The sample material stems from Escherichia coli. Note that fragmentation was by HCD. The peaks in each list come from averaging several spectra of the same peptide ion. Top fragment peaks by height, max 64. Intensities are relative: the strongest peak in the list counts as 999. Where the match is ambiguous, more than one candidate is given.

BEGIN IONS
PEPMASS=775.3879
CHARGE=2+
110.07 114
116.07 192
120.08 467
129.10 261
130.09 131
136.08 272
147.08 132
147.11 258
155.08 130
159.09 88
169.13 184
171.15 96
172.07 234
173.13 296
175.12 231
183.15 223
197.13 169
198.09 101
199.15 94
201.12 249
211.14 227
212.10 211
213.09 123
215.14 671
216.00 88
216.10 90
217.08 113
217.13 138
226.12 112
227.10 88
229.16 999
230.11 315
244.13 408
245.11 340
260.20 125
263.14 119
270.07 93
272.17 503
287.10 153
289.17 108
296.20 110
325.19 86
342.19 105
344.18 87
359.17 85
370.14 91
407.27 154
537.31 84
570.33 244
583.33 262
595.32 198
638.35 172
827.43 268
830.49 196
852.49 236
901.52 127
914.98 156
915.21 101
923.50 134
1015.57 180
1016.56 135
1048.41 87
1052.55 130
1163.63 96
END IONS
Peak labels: 147.11 = y1, 260.20 = y2, 407.27 = y3, 570.33 = y4, 830.49 = y6, 901.52 = y7, 1015.57 = y8, 172.07 = b2, 287.10 = b3, 129.10 = y1-H2O, 130.09 = y1-NH3, 270.07 = b3-NH3, 370.14 = b4-H2O, 537.31 = internal-IYFI, 120.08 = immonium F, 136.08 = immonium Y, 1016.56 = y8 iso1
Best candidate: NGDTFNAFIYFIK, probability 99%
Modified residues: none
Chemical formula: C75H104N16O20
Matched intensity: 26%
Bond coverage: 9 of 12
Residues the ladder does not order: N1-G2, T4-F5, F8-I9